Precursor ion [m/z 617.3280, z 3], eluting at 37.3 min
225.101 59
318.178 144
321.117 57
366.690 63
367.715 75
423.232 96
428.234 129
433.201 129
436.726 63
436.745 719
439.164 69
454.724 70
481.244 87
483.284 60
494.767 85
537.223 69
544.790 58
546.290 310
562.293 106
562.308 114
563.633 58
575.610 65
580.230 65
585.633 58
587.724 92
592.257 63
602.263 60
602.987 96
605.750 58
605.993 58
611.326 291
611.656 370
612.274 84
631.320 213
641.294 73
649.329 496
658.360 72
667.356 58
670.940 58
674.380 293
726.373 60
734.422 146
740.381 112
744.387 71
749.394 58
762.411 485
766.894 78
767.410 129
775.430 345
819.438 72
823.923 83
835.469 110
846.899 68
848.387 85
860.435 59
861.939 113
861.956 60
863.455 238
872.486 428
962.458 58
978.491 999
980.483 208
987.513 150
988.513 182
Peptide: IRYESLTDPTKLDNGK (secure, 99%)
Modifications: none; Molecular formula: C80H132N22O28; Calculated monoisotopic mass: 1848.9581 Da; Bonds covered: 11 of 15; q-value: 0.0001
Marked peaks: b8 = 978.491, y8++ = 436.745, b5 = 649.329, b6 = 762.411, y8 = 872.486, p-NH3+++ = 611.656, y7 = 775.430, y5 = 546.290, y6 = 674.380, p-H2O+++ = 611.326, b7 = 863.455, b5-H2O = 631.320, y9 isotope = 988.513, y9 = 987.513, a6 = 734.422, y3 = 318.178, y4 = 433.201, y8-NH3++ = 428.234, a7 = 835.469, b4 = 562.293, b7-H2O++ = 423.232, b8-NH3++ = 481.244, b14++ = 823.923, b13++ = 766.894, y15-NH3++ = 860.435, y10++ = 544.790

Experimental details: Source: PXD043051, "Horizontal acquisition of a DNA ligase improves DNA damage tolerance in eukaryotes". The sample originates from Adineta vaga. Experimental condition: material: whole animal soluble protein extract. Proteolysis was carried out with trypsin. Spectra were acquired on timsTOF Pro.